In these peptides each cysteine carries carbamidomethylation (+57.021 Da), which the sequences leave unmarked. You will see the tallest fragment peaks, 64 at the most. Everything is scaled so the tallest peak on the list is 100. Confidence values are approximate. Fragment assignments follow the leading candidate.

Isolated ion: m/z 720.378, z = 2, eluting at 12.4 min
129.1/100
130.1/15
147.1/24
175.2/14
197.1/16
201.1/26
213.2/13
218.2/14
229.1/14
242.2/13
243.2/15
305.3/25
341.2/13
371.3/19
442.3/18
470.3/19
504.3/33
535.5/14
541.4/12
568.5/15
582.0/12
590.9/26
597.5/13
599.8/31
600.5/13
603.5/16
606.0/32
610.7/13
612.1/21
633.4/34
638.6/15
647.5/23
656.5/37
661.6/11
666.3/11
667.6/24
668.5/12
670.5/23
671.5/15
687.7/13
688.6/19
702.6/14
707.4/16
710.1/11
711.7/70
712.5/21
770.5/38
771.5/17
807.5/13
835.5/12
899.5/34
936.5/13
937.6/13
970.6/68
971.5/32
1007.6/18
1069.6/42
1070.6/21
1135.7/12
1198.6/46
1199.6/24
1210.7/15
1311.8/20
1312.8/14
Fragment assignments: 129.1 is y1-H2O | 147.1 is y1 | 218.2 is y2 | 242.2 is b2 | 305.3 is y3 | 371.3 is b3 | 442.3 is a4 | 470.3 is b4 | 504.3 is y5 | 535.5 is y10++ | 541.4 is b5 | 568.5 is b10++ | 599.8 is y11++ | 633.4 is y6 | 647.5 is b12++ or y12-H2O++ | 656.5 is y12++ | 670.5 is b6 | 711.7 is prec-H2O++ | 770.5 is y7 | 771.5 is y7 M+1 | 807.5 is b7 | 899.5 is y8 | 936.5 is b8 | 970.6 is y9 | 971.5 is y9 M+1 | 1007.6 is b9 | 1069.6 is y10 | 1070.6 is y10 M+1 | 1135.7 is b10 | 1198.6 is y11 | 1199.6 is y11 M+1 | 1311.8 is y12 | 1312.8 is y12 M+1
Peptide call: KLEVAEHEAQSAK
Estimated probability: 0.99
Modified residues: none
Molecular formula: C61H102N18O22
Theoretical neutral mass: 1438.7416 Da
Bond coverage: 12 of 12
Taxon: Exaiptasia diaphana

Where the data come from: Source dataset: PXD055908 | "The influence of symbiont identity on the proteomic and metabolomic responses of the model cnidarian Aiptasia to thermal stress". Material from Exaiptasia diaphana was analysed. The study asks how the identity of the dinoflagellate symbiont (native Breviolum minutum versus non-native Symbiodinium microadriaticum or Durusdinium trenchii) shapes the host proteome and metabolome response of the anemone Aiptasia to heat stress. Inoculated anemones were kept at control temperature or ramped to 32 °C, with 5 replicate jars per symbiont and temperature, and the host fraction was analysed. Host fraction separated from symbionts by centrifugation, freeze-dried; proteins from metabolite-extraction pellet by filter-aided prep (SDC, reduction, alkylation, trypsin), C18 desalting; nanoLC C18 gradient, Orbitrap Fusion Lumos DDA top-20 HCD, ion-trap MS2. Conditions of this sample: material: host tissue fraction (symbionts removed). Digested with trypsin. Instrument: Orbitrap Fusion Lumos (fragmentation by HCD). Fragment m/z values are accurate only to about 0.5.